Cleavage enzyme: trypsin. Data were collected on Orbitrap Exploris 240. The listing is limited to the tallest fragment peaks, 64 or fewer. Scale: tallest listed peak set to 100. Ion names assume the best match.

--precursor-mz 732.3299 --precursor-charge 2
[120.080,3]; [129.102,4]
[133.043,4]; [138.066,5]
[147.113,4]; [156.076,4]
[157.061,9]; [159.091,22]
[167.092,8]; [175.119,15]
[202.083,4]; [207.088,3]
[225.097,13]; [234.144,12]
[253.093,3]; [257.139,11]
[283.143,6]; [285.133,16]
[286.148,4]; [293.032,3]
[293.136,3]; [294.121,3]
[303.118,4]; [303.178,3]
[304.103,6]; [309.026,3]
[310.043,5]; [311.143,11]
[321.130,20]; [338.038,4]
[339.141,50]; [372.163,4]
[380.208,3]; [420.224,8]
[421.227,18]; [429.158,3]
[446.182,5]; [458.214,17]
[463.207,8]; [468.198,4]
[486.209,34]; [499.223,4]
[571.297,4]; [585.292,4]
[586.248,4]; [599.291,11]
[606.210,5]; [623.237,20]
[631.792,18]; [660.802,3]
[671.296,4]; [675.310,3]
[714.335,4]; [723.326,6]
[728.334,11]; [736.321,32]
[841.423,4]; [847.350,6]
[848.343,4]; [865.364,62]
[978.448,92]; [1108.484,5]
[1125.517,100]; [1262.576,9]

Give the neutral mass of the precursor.
Taking the proton mass 1.00728 off the m/z and then multiplying by 2 gives 1462.645 Da.

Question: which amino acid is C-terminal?
R, arginine.

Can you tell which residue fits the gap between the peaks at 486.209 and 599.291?
A gap of 113.082 fits leucine or isoleucine (L/I), residue mass 113.084.

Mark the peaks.
175.12 y1 | 303.18 y2 | 463.21 y3 | 623.24 y4 | 736.32 y5 | 865.36 y6 | 978.45 y7 | 1125.52 y8 | 1262.58 y9 | 631.79 y9++ | 675.31 y10++ | 202.08 b2 | 339.14 b3 | 486.21 b4 | 599.29 b5 | 728.33 b6 | 841.42 b7 | 286.15 y2-NH3 | 446.18 y3-NH3 | 606.21 y4-NH3 | 847.35 y6-H2O | 848.34 y6-NH3 | 1108.48 y8-NH3 | 321.13 b3-H2O | 468.20 b4-H2O | 311.14 a3 | 458.21 a4 | 571.30 a5 | 723.33 p-H2O++ | 207.09 SH-H2O internal | 225.10 SH internal | 257.14 HF-CO internal | 285.13 HF internal | 372.16 SHF internal | 120.08 immonium F | 133.04 immonium C(cam)

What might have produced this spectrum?
[Carbamidomethyl]-GSHFIELC[Carbamidomethyl]C[Carbamidomethyl]QR
How sure: 0.90

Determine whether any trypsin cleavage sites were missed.
It has none.

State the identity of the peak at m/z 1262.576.
The peak at m/z 1262.576 is y9: the last 9 residues (HFIELCCQR), charge 1+.

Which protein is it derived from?
Propionyl CoA carboxylase beta subunit (lpg1827, Q5ZUH1, Legionella pneumophila), residues 356 to 366.